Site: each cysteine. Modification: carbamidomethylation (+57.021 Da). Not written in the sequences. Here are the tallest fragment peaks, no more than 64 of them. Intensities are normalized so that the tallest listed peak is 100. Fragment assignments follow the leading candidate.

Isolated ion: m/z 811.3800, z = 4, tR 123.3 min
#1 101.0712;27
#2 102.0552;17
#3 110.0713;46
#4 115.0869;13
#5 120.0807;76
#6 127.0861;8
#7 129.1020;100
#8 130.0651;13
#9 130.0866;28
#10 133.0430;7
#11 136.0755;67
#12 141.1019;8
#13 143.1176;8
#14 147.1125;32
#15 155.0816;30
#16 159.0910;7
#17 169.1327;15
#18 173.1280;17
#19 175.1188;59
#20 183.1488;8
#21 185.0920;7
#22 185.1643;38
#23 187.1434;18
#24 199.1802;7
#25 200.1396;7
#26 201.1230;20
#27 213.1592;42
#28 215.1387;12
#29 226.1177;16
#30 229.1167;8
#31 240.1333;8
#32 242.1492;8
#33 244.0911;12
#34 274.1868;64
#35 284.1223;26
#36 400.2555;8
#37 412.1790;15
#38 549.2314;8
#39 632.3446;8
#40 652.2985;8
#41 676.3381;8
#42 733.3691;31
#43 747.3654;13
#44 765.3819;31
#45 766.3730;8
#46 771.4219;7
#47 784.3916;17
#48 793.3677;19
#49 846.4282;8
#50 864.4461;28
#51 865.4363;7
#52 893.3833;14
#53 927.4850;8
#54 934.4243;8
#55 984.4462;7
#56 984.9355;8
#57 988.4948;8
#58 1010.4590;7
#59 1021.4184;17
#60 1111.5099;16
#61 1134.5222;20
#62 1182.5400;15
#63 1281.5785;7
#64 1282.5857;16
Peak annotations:
ion	m/z
y(1)+	175.1188
y(2)+	274.1868
y(7)+	893.3833
y(8)+	1021.4184
y(9)+	1134.5222
y(10)+	1281.5785
y(20)+++	793.3677
b(6)+	652.2985
b(7)+	765.3819
b(8)+	864.4461
b(7)-H2O+	747.3654
b(8)-H2O+	846.4282
internal PGE	284.1223
immonium Q	101.0712
immonium E	102.0552
immonium H	110.0713
immonium F	120.0807
immonium C(cam)	133.0430
immonium Y	136.0755
y(10)+ iso1	1282.5857
Best hit: KYDGSTIVPGEQGAEYQHFIQQCTDDVR isolated at M+1
Confidence: very likely
Modified residues: only the fixed ones | Molecular formula: C139H209N39O49S | Monoisotopic mass: 3240.4782 Da | Matched intensity: 45% | Protein match: Coactosin-like protein (COTL1, Q14019) | Species: Homo sapiens

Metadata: The sample comes from Homo sapiens. Experimental condition: material: peripheral blood mononuclear cells; treatment: untreated control; extract: nuclear proteins; method: Q Exactive LC-MS/MS. Fragmentation technique: HCD.